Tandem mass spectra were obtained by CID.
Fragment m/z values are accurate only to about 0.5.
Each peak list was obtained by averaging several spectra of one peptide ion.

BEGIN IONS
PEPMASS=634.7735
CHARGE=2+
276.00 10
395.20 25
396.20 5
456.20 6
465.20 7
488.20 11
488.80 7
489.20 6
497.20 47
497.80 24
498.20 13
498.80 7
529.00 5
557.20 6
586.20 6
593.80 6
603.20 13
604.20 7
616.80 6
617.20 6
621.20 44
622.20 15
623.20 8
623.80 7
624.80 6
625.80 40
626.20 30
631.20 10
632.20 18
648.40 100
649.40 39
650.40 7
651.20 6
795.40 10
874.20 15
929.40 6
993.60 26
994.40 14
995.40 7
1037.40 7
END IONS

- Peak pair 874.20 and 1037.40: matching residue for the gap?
  A residue mass of 163.06, that of tyrosine (Y), matches the observed gap of 163.20.

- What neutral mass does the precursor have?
  1267.532 Da, found by subtracting 1.00728 from the m/z and multiplying the difference by 2.

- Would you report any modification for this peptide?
  Yes, namely carbamidomethylation on C1 and oxidation on M5.

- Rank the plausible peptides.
  C[Carbamidomethyl]DPTM[Oxidation]PGVYGR
Assignment confidence: 99%

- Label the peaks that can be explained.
  648.40 = y6; 497.20 = y9^2; 621.20 = b5; 625.80 = parent-H2O^2; 649.40 = y6 13C; 993.60 = y9; 395.20 = y3; 874.20 = b8; 622.20 = b5 13C; 994.40 = y9 13C; 603.20 = b5-H2O; 488.20 = y9-H2O^2; 276.00 = b2; 631.20 = y6-NH3; 795.40 = y7; 1037.40 = b9; 456.20 = b4-H2O; 396.20 = y3 13C

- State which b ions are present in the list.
  b2, b5, b8 and b9.

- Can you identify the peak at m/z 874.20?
  That peak, m/z 874.20, is b8: the first 8 residues (CDPTMPGV), charge 1+.